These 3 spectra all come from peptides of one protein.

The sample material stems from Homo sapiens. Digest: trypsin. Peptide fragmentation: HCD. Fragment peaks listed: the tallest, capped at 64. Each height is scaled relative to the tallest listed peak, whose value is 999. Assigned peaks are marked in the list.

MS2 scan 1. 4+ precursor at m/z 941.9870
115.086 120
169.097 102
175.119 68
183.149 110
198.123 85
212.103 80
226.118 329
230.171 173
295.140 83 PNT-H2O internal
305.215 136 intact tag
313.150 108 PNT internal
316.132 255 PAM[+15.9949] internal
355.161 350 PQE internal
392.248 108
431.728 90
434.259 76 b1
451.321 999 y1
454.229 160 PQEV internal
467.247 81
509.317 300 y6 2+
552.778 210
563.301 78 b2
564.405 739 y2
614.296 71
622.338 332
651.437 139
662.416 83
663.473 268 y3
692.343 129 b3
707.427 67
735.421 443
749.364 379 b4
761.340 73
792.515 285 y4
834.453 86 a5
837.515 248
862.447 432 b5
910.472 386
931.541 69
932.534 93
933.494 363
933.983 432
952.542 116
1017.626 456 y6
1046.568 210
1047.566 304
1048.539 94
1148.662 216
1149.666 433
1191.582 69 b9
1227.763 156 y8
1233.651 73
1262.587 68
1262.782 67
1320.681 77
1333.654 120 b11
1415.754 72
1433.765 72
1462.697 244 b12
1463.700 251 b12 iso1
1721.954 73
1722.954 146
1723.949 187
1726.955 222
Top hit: [+304.2071]-EEEGLANGSAAEPAM[+15.9949]PNTYGVEPLPQEVLK[+304.2071]
Conf.: confident

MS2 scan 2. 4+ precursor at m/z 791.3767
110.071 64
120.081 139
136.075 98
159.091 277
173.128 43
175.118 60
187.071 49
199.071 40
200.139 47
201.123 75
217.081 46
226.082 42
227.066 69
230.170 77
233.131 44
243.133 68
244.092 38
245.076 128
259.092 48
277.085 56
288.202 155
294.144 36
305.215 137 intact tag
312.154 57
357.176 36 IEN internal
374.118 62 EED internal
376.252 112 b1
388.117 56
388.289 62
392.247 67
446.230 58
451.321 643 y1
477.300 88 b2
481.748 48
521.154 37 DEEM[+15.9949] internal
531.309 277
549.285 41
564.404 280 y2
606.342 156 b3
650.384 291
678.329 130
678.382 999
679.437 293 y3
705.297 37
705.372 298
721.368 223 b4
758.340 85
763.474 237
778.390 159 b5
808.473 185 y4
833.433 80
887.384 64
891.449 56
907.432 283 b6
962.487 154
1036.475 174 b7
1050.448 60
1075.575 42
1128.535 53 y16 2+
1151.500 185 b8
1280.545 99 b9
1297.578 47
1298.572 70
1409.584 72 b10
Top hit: [+304.2071]-ATEDGEEDEEM[+15.9949]IESIENLEDLK[+304.2071]
Conf.: confident

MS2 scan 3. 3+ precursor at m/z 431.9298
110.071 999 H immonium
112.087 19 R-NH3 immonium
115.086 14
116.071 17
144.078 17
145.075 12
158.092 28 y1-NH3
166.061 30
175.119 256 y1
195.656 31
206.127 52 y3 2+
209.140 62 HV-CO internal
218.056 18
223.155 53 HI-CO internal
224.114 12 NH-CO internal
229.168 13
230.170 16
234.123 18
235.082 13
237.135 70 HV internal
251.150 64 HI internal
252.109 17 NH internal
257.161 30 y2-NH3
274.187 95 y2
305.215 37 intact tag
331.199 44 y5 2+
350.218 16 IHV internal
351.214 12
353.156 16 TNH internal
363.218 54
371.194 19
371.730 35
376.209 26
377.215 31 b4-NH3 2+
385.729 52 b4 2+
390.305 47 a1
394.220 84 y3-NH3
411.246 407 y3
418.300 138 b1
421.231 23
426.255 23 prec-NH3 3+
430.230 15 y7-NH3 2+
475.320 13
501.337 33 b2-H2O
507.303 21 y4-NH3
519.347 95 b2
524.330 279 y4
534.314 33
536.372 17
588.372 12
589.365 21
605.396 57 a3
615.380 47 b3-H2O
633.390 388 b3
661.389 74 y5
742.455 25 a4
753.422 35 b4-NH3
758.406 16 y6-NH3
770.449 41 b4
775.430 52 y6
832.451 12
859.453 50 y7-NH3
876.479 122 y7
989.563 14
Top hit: [+304.2071]-ITNHIHVR
Conf.: confident

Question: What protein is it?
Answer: DNA replication licensing factor MCM2 (MCM2, P49736).

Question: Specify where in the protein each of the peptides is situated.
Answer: ATEDGEEDEEMIESIENLEDLK (157-178), ITNHIHVR (277-284), EEEGLANGSAAEPAMPNTYGVEPLPQEVLK (692-721).

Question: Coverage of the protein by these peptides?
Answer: Coverage = 60/904 residues = 7%.